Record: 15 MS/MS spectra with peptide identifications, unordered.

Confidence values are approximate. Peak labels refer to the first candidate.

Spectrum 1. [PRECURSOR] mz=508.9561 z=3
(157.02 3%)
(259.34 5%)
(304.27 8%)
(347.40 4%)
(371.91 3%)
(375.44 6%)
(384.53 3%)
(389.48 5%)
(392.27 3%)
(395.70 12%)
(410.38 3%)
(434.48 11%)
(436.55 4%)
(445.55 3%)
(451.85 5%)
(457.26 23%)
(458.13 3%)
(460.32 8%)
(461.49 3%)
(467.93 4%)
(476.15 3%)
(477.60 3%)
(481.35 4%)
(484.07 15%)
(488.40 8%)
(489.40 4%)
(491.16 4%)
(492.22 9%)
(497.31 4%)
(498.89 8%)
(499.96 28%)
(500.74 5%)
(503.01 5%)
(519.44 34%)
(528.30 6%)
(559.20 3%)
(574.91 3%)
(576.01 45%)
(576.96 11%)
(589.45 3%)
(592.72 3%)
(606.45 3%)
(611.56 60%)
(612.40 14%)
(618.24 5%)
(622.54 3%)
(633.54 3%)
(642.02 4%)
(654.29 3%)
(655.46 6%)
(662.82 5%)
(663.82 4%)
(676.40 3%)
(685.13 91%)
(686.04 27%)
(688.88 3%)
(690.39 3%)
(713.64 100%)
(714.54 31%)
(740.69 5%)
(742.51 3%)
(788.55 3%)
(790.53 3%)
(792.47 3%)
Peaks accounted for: 434.48 (y_8^2+); 484.07 (y_9^2+ +V); 519.44 (y_10^2+ +A); 576.01 (y_11^2+ +I); 685.13 (y_13^2+ +FA); 713.64 (y_14^2+ +G); 304.27 (b_3 +VGF); 375.44 (b_4 +A); 488.40 (b_5 +I); 457.26 (y_13^3+ or y_4-NH3); 611.56 (y_5 or y_12^2+)
Sequence: VGFAIAVANAHDLVK 99%
Chemical formula: C70H113N19O19 | Calculated mass: 1523.8460 Da | Error: +0.3 ppm | Bonds covered: 7 of 14

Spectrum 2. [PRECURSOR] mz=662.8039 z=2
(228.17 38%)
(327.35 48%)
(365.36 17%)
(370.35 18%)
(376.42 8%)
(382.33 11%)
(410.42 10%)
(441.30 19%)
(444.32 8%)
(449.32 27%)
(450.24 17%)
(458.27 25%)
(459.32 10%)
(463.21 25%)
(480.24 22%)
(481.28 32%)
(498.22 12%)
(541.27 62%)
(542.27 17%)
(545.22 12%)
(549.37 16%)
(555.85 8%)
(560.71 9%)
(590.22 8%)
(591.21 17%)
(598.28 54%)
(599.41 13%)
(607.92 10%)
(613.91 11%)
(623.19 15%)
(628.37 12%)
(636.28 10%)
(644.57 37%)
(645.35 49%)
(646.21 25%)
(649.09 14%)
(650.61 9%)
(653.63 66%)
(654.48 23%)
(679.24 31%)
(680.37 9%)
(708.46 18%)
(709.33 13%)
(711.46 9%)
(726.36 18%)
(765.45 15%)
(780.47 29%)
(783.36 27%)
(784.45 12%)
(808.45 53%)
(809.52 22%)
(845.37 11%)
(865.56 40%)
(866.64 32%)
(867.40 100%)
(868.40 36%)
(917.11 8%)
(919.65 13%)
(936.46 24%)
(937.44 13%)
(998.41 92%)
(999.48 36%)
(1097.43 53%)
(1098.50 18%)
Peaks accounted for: 463.21 (y_4); 679.24 (y_6 +SE); 780.47 (y_7 +T); 867.40 (y_8 +S); 998.41 (y_9 +M); 1097.43 (y_10 +V); 549.37 (y_10^2+); 228.17 (b_2 +LN); 327.35 (b_3 +V); 458.27 (b_4 +M); 545.22 (b_5 +S); 441.30 (b_4-NH3); 628.37 (b_6-H2O); 845.37 (b_8-NH3); 653.63 (precursor-H2O^2+); 459.32 (b_4 13C); 680.37 (y_6 13C); 868.40 (y_8 13C); 999.48 (y_9 13C); 1098.50 (y_10 13C)
Sequence: LNVMSTSESNDK 99%
Chemical formula: C52H89N15O23S | Calculated mass: 1323.5976 Da | Error: -3.3 ppm | Bonds covered: 6 of 11

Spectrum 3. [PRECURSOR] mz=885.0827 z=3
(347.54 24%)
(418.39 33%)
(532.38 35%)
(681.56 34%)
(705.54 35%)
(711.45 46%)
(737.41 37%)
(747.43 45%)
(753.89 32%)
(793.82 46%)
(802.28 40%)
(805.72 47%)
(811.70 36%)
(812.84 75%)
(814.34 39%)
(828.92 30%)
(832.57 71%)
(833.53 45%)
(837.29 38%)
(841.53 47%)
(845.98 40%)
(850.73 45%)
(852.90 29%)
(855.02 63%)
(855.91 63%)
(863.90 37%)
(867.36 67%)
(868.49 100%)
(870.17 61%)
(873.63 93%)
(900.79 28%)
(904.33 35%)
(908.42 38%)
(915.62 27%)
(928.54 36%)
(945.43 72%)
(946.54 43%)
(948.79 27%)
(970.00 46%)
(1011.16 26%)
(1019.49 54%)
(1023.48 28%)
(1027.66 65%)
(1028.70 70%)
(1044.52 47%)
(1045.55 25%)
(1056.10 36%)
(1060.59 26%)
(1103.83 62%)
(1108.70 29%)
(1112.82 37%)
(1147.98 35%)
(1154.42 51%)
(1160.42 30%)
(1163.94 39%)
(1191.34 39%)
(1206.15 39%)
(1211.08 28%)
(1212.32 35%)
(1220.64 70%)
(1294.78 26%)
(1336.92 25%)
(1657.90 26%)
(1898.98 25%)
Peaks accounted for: 418.39 (y_4); 532.38 (y_5 +N); 832.57 (y_8 +NGE); 945.43 (y_9 +I); 1044.52 (y_10 +V); 1191.34 (y_11 +F); 747.43 (y_15^2+); 812.84 (y_16^2+ +M); 870.17 (y_17^2+ +N); 970.00 (y_19^2+ +LS); 1027.66 (y_20^2+ +D); 1112.82 (y_22^2+ +AV); 915.62 (b_9); 1160.42 (b_11 +NM); 805.72 (b_16^2+); 855.02 (b_17^2+ +V); 1154.42 (b_23^2+); 845.98 (b_17-H2O^2+); 833.53 (y_8 13C); 946.54 (y_9 13C); 1045.55 (y_10 13C)
Sequence: INTTAVDLSNMGMGGFVINGENAGDR 99%
Chemical formula: C109H177N33O40S2 | Calculated mass: 2652.2272 Da | Error: -0.3 ppm | Bonds covered: 13 of 25

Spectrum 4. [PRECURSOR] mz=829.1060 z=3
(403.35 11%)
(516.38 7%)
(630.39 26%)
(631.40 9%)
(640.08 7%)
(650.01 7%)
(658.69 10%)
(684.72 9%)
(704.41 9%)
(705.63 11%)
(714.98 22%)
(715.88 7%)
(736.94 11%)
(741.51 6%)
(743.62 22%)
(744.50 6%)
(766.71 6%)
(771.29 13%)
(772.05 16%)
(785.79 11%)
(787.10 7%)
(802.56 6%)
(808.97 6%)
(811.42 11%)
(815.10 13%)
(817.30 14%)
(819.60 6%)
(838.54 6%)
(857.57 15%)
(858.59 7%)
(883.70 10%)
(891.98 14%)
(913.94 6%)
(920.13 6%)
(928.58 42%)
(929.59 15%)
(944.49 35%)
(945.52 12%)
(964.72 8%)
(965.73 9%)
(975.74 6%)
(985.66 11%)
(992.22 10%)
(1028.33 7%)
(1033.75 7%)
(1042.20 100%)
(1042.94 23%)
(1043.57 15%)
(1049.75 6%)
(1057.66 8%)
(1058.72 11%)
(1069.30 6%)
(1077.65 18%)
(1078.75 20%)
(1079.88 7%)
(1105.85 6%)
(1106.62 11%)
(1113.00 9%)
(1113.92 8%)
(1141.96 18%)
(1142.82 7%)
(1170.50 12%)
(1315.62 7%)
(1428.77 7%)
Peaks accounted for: 403.35 (y_4); 516.38 (y_5 +I); 630.39 (y_6 +N); 743.62 (y_7 +L); 857.57 (y_8 +N); 944.49 (y_9 +S); 1057.66 (y_10 +I); 891.98 (y_17^2+); 1113.00 (y_22^2+); 704.41 (b_7); 1315.62 (b_13); 658.69 (b_13^2+); 1428.77 (b_14 +I); 714.98 (b_14^2+); 815.10 (b_16^2+ +IS); 928.58 (b_18^2+ +NL); 985.66 (b_19^2+ +N); 1042.20 (b_20^2+ +I); 1077.65 (b_21^2+ +A); 1141.96 (b_22^2+ +Q); 1170.50 (b_23^2+ or y_11); 631.40 (y_6 13C); 744.50 (y_7 13C); 858.59 (y_8 13C); 945.52 (y_9 13C)
Sequence: IFSGNANPQLSGEIISNLNIAQGK 99%
Chemical formula: C108H177N31O36 | Calculated mass: 2484.2973 Da | Error: -0.4 ppm | Bonds covered: 12 of 23

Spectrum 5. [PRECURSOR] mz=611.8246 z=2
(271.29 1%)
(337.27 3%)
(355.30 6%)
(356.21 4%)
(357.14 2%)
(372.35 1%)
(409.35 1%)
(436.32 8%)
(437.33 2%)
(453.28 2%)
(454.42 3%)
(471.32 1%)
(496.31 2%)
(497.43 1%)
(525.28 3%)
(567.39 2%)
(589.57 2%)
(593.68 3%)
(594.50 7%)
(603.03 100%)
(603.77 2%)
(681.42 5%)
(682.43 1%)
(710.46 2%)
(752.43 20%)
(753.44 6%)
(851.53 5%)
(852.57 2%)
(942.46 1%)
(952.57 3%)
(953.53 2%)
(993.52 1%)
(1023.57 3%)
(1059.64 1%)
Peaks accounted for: 409.35 (y_3 +YVK); 496.31 (y_4 +S); 567.39 (y_5 +A); 681.42 (y_6 +N); 752.43 (y_7 +A); 851.53 (y_8 +V); 952.57 (y_9 +T); 1023.57 (y_10 +A); 471.32 (b_5); 355.30 (b_4-NH3); 454.42 (b_5-NH3); 525.28 (b_6-NH3); 603.03 (precursor-H2O^2+); 682.43 (y_6 13C); 753.44 (y_7 13C); 852.57 (y_8 13C); 953.53 (y_9 13C)
Sequence: QAATVANASYVK 99%
Chemical formula: C53H87N15O18 | Calculated mass: 1221.6354 Da | Error: -0.6 ppm | Bonds covered: 8 of 11

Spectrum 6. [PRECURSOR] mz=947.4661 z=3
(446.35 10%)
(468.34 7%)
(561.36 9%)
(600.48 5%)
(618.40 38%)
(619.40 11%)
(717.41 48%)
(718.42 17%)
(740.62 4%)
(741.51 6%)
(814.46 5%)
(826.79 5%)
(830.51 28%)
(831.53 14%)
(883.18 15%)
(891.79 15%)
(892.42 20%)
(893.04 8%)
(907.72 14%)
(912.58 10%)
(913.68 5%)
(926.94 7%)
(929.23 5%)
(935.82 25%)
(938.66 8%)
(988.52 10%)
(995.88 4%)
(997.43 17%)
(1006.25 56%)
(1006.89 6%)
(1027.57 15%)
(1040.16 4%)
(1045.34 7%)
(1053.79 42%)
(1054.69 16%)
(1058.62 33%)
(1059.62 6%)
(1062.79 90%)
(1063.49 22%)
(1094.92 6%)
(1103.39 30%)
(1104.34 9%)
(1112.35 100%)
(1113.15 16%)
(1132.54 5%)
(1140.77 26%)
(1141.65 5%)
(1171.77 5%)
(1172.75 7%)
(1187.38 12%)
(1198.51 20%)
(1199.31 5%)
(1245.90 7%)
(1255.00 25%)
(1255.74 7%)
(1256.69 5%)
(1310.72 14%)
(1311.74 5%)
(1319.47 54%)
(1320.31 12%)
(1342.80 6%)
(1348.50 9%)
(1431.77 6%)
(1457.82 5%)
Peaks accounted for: 446.35 (y_4); 561.36 (y_5 +D); 618.40 (y_6 +G); 717.41 (y_7 +V); 830.51 (y_8 +I); 1058.62 (y_10 +DL); 1171.77 (y_11 +L); 1342.80 (y_13 +GN); 1457.82 (y_14 +D); 907.72 (y_17^2+ +LDQ); 1187.38 (y_22^2+); 468.34 (b_5); 912.58 (b_9); 1027.57 (b_10 +D); 1255.74 (b_12 +LD); 892.42 (b_17^2+); 1006.25 (b_19^2+ +DL); 1062.79 (b_20^2+ +I); 1112.35 (b_21^2+ +V); 1198.51 (b_23^2+ +GD); 1255.00 (b_24^2+ +L); 1319.47 (b_25^2+ +E); 883.18 (b_17-H2O^2+); 1053.79 (b_20-H2O^2+); 1103.39 (b_21-H2O^2+); 1140.77 (b_22^2+ or b_11); 619.40 (y_6 13C); 718.42 (y_7 13C); 831.53 (y_8 13C); 913.68 (b_9 13C); 1059.62 (y_10 13C); 1256.69 (b_12 13C)
Sequence: HTSAAPTFVDLDQDGNLDLIVGDLEGK 99%
Chemical formula: C123H194N32O45 | Calculated mass: 2839.3876 Da | Error: -3.9 ppm | Bonds covered: 15 of 26

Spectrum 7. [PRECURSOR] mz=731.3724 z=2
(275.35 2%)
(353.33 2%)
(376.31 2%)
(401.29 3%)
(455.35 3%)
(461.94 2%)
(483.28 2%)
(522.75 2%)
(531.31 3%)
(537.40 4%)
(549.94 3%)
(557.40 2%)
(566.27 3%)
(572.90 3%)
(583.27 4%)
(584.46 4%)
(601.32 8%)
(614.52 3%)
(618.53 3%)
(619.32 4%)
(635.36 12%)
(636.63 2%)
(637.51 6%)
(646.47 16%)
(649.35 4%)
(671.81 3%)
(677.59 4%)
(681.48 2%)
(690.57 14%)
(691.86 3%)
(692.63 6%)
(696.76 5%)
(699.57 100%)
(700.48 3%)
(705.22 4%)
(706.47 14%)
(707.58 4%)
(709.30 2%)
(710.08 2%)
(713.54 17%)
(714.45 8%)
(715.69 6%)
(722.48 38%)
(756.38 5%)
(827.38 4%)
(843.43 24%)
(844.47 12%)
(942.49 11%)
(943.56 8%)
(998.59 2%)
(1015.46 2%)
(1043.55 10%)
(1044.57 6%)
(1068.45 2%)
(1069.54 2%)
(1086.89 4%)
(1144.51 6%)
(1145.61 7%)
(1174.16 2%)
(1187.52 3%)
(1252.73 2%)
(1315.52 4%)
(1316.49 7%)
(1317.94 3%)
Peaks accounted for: 376.31 (y_3 +TQK); 635.36 (y_6 +STA); 706.47 (y_7 +A); 843.43 (y_8 +H); 942.49 (y_9 +V); 1043.55 (y_10 +T); 1144.51 (y_11 +T); 572.90 (y_11^2+); 646.47 (y_12^2+ +M[+15.9949]); 619.32 (b_6); 756.38 (b_7 +H); 827.38 (b_8 +A); 1015.46 (b_10 +ST); 1187.52 (b_12 +AT); 531.31 (y_5-NH3); 401.29 (b_4-H2O); 601.32 (b_6-H2O); 1068.45 (b_11-H2O); 722.48 (precursor-H2O^2+); 707.58 (y_7 13C); 844.47 (y_8 13C); 943.56 (y_9 13C); 1044.57 (y_10 13C)
Sequence: GLM[+15.9949]TTVHASTATQK 99%
Chemical formula: C60H104N18O22S | Calculated mass: 1460.7293 Da | Error: +0.6 ppm | Bonds covered: 10 of 13

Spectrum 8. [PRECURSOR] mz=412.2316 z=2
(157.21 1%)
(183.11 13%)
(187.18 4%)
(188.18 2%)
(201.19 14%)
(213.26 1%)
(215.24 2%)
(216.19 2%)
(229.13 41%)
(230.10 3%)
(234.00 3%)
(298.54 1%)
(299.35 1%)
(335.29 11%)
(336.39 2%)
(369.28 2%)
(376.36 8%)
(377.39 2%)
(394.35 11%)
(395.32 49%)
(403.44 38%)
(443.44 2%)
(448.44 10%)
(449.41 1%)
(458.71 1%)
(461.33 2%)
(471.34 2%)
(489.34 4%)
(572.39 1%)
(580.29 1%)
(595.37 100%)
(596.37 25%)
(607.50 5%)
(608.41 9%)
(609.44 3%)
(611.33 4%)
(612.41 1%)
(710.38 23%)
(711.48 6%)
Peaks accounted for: 335.29 (y_3 +TSK); 448.44 (y_4 +L); 595.37 (y_5 +F); 710.38 (y_6 +D); 229.13 (b_2 +LD); 376.36 (b_3 +F); 489.34 (b_4 +L); 216.19 (y_2-H2O); 201.19 (a_2); 461.33 (a_4); 403.44 (precursor-H2O^2+); 377.39 (b_3 13C); 449.41 (y_4 13C); 596.37 (y_5 13C); 711.48 (y_6 13C)
Sequence: LDFLTSK 99%
Chemical formula: C38H62N8O12 | Calculated mass: 822.4487 Da | Error: -0.1 ppm | Bonds covered: 4 of 6

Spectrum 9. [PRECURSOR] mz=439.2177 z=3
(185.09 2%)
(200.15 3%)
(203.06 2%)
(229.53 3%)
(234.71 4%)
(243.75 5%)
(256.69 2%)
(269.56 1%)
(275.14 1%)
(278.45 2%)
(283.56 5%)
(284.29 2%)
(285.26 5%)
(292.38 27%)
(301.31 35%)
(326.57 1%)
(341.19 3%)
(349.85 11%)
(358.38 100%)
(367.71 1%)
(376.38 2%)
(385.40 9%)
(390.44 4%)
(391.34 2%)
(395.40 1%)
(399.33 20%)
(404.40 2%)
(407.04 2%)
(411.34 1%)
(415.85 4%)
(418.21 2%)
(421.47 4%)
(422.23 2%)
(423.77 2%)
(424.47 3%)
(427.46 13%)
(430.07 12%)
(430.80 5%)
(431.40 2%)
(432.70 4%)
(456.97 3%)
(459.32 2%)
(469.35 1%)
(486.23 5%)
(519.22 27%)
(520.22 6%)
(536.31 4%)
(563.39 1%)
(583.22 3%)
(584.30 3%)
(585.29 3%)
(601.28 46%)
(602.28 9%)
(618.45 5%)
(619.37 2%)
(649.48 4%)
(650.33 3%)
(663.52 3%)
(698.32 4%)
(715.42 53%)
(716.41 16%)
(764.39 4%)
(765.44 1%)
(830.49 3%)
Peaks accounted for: 404.40 (y_3 +AWK); 519.22 (y_4 +D); 618.45 (y_5 +V); 715.42 (y_6 +P); 358.38 (y_6^2+); 830.49 (y_7 +D); 415.85 (y_7^2+); 285.26 (b_2 +RQ); 486.23 (b_4 +NS); 601.28 (b_5 +D); 301.31 (b_5^2+); 698.32 (b_6 +P); 349.85 (b_6^2+); 456.97 (b_8^2+ +VD); 292.38 (b_5-H2O^2+); 399.33 (b_3 or b_7^2+); 520.22 (y_4 13C); 602.28 (b_5 13C); 619.37 (y_5 13C); 716.41 (y_6 13C)
Sequence: RQNSDPVDAWK 99%
Chemical formula: C56H86N18O19 | Calculated mass: 1314.6317 Da | Error: -0.3 ppm | Bonds covered: 6 of 10

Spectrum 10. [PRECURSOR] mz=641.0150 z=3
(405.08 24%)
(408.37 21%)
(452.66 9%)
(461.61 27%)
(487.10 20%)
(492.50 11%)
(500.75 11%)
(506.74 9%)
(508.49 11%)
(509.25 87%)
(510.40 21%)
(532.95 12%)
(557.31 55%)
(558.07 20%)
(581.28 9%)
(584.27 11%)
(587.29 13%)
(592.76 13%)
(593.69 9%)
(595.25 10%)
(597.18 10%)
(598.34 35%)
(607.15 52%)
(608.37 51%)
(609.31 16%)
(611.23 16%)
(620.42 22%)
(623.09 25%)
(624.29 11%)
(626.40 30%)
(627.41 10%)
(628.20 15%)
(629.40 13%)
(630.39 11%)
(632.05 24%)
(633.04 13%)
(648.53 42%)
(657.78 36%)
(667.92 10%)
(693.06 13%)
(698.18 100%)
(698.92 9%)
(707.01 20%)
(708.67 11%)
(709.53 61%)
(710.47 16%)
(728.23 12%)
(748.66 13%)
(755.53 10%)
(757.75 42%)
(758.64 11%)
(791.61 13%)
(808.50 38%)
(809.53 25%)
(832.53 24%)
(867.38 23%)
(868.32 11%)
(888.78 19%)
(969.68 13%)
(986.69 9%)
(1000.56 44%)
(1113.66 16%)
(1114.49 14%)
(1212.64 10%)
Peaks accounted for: 408.37 (y_3 +M[+15.9949]NK); 509.25 (y_4 +T); 608.37 (y_5 +V); 709.53 (y_6 +T); 808.50 (y_7 +V); 667.92 (y_12^2+); 867.38 (y_16^2+); 587.29 (b_6); 1000.56 (b_10); 500.75 (b_10^2+); 1113.66 (b_11 +I); 557.31 (b_11^2+); 607.15 (b_12^2+ +V); 657.78 (b_13^2+ +T); 707.01 (b_14^2+ +V); 757.75 (b_15^2+ +T); 626.40 (b_7-H2O); 648.53 (b_13-H2O^2+); 698.18 (b_14-H2O^2+); 748.66 (b_15-H2O^2+); 510.40 (y_4 13C); 609.31 (y_5 13C); 627.41 (b_7-H2O 13C); 710.47 (y_6 13C); 809.53 (y_7 13C); 1114.49 (b_11 13C)
Sequence: TSALDVGDKIIVTVTM[+15.9949]NK 90%
Chemical formula: C82H145N21O29S | Calculated mass: 1920.0238 Da | Error: -0.3 ppm | Bonds covered: 8 of 17

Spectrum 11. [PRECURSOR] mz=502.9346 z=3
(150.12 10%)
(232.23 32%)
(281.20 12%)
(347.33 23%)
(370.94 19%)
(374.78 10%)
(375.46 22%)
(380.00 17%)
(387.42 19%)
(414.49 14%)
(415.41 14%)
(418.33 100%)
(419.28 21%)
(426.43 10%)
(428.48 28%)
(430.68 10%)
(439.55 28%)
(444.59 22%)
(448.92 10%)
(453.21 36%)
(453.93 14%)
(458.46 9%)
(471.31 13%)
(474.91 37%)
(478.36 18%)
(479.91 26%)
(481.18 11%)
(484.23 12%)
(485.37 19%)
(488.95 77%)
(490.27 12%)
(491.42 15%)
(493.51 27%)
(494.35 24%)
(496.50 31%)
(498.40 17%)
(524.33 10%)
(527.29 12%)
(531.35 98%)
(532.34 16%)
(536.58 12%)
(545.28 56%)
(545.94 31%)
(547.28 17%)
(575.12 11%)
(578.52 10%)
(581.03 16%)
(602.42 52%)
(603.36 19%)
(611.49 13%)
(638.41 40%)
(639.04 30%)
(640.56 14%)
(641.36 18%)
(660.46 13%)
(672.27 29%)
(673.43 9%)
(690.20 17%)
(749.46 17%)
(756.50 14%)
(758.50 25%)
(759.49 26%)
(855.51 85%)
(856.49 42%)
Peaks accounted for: 232.23 (y_2 +GR); 347.33 (y_3 +D); 418.33 (y_4 +A); 531.35 (y_5 +I); 602.42 (y_6 +A); 749.46 (y_7 +F); 375.46 (y_7^2+); 690.20 (y_13^2+); 758.50 (b_7); 380.00 (b_7^2+); 453.21 (b_8^2+ +F); 488.95 (b_9^2+ +A); 545.28 (b_10^2+ +I); 581.03 (b_11^2+ +A); 638.41 (b_12^2+ +D); 527.29 (b_5-NH3); 370.94 (b_7-H2O^2+); 419.28 (y_4 13C); 532.34 (y_5 13C); 603.36 (y_6 13C)
Sequence: KGKDDTLFAIADGR 99%
Chemical formula: C65H107N19O22 | Calculated mass: 1505.7838 Da | Error: -1.2 ppm | Bonds covered: 7 of 13

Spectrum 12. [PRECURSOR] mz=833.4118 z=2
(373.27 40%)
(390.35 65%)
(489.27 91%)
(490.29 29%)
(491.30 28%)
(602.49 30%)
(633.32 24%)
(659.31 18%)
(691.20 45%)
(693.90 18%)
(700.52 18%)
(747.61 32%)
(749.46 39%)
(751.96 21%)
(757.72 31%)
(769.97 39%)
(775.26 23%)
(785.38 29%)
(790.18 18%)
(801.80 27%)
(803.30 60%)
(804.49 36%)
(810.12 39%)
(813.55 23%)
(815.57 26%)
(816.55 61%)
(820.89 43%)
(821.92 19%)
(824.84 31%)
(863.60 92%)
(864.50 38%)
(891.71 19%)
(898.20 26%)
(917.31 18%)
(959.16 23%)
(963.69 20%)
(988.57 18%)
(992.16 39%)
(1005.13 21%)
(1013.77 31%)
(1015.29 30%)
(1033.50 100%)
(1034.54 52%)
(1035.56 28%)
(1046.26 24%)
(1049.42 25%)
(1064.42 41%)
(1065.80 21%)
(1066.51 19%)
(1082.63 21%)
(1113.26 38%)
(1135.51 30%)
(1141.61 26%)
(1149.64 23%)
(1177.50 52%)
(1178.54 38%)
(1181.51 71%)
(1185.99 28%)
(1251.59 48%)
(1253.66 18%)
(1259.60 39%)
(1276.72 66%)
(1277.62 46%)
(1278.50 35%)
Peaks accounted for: 489.27 (y_4); 749.46 (y_6 +FL); 863.60 (y_7 +N); 1033.50 (y_9 +GI); 1251.59 (y_11 +AM[+15.9949]); 747.61 (y_13^2+ +LE); 633.32 (b_6); 803.30 (b_8 +GI); 917.31 (b_9 +N); 1064.42 (b_10 +F); 1177.50 (b_11 +L); 1276.72 (b_12 +V); 785.38 (b_8-H2O); 490.29 (y_4 13C); 804.49 (b_8 13C); 864.50 (y_7 13C); 1034.54 (y_9 13C); 1178.54 (b_11 13C); 1277.62 (b_12 13C)
Sequence: DGLEAM[+15.9949]GINFLVNEK 99%
Chemical formula: C72H116N18O25S | Calculated mass: 1664.8080 Da | Error: +0.6 ppm | Bonds covered: 8 of 14

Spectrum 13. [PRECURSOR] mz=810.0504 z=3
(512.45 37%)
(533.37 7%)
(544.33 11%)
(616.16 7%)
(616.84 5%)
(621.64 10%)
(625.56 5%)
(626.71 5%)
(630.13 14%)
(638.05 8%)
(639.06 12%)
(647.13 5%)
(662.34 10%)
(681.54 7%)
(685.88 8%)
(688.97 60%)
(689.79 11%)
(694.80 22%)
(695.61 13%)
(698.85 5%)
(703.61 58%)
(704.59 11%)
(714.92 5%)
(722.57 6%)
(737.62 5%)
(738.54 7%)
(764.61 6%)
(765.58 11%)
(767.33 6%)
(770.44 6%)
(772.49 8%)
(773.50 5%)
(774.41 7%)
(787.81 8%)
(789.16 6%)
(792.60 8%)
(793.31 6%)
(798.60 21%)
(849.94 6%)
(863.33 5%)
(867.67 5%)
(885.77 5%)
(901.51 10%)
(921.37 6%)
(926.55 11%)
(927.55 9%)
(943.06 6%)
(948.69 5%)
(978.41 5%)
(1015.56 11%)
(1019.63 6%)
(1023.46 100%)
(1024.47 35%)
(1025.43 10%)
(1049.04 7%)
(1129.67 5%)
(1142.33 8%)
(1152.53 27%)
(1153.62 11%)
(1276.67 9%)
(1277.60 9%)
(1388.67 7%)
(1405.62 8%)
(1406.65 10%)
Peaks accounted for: 533.37 (y_5); 662.34 (y_6 +E); 926.55 (y_8 +TY); 1023.46 (y_9 +P); 512.45 (y_9^2+); 1152.53 (y_10 +E); 764.61 (y_13^2+ +NNF); 943.06 (y_16^2+ +DIE); 544.33 (b_5); 772.49 (b_7 +DI); 901.51 (b_8 +E); 1015.56 (b_9 +N); 1129.67 (b_10 +N); 1276.67 (b_11 +F); 639.06 (b_11^2+); 1405.62 (b_12 +E); 703.61 (b_12^2+); 948.69 (b_16^2+); 1388.67 (b_12-NH3); 694.80 (b_12-NH3^2+ or b_12-H2O^2+); 773.50 (b_7 13C); 1024.47 (y_9 13C); 1153.62 (y_10 13C)
Sequence: KNMGIDIENNFEPTYEVTADK 99%
Chemical formula: C105H162N26O38S | Calculated mass: 2427.1264 Da | Error: +1.2 ppm | Bonds covered: 10 of 20

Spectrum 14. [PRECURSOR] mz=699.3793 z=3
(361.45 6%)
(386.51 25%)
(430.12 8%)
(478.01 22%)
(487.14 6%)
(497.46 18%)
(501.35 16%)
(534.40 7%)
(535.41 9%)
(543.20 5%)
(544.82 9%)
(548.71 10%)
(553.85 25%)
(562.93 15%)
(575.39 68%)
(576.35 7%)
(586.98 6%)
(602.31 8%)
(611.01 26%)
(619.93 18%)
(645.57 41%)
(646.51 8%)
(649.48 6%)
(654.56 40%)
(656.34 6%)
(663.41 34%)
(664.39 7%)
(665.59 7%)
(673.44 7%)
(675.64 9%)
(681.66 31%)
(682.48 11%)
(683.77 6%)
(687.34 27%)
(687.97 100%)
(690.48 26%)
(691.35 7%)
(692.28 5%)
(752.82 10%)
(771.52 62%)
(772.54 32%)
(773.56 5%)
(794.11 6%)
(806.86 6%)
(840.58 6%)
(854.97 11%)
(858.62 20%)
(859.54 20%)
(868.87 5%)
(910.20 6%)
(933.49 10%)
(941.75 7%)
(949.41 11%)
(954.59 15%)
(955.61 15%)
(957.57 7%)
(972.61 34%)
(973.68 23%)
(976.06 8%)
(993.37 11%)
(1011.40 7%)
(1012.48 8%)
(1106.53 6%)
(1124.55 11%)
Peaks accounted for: 361.45 (y_3 +TLK); 575.39 (y_5 +TI); 771.52 (y_7 +PV); 386.51 (y_7^2+); 858.62 (y_8 +S); 972.61 (y_9 +N); 941.75 (y_18^2+); 1011.40 (b_10); 1124.55 (b_11 +L); 562.93 (b_11^2+); 619.93 (b_12^2+ +N); 663.41 (b_13^2+ +S); 840.58 (y_8-H2O); 954.59 (y_9-H2O); 497.46 (b_10-H2O^2+); 1106.53 (b_11-H2O); 553.85 (b_11-H2O^2+); 611.01 (b_12-H2O^2+); 654.56 (b_13-H2O^2+); 859.54 (b_17-H2O^2+); 576.35 (y_5 13C); 772.54 (y_7 13C); 973.68 (y_9 13C)
Sequence: LTIDHDGTGTLNSPVTITLK 90%
Chemical formula: C91H154N24O32 | Calculated mass: 2095.1161 Da | Error: -0.0 ppm | Bonds covered: 7 of 19

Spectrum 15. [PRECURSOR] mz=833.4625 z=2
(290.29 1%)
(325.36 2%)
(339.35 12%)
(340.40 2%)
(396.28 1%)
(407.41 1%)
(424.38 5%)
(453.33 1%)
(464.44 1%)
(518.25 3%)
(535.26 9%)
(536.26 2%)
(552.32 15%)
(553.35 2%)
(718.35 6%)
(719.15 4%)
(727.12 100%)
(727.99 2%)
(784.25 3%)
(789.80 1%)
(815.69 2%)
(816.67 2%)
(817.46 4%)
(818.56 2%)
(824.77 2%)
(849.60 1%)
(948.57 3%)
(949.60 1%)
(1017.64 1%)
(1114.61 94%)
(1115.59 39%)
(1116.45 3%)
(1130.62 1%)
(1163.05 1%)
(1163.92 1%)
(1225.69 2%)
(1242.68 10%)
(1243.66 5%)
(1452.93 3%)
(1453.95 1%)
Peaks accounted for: 518.25 (y_4); 817.46 (y_7 +VSI); 1114.61 (y_10 +PSI); 1242.68 (y_11 +Q); 1452.93 (y_13 +PL); 727.12 (y_13^2+); 784.25 (y_14^2+ +N); 424.38 (b_4); 552.32 (b_5 +Q); 948.57 (b_9); 535.26 (b_5-NH3); 1130.62 (b_11-H2O); 536.26 (b_5-NH3 13C); 553.35 (b_5 13C); 818.56 (y_7 13C); 949.60 (b_9 13C); 1115.59 (y_10 13C); 1453.95 (y_13 13C)
Sequence: VNPLQPSIVSIIDDR 99%
Chemical formula: C73H124N20O24 | Calculated mass: 1664.9097 Da | Error: +0.4 ppm | Bonds covered: 7 of 14

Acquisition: The study covers Bathymodiolus thermophilus and Bathymodiolus azoricus. Sample conditions: material: gill tissue. Digest: trypsin. The fragment scans are low resolution (about ±0.5 m/z).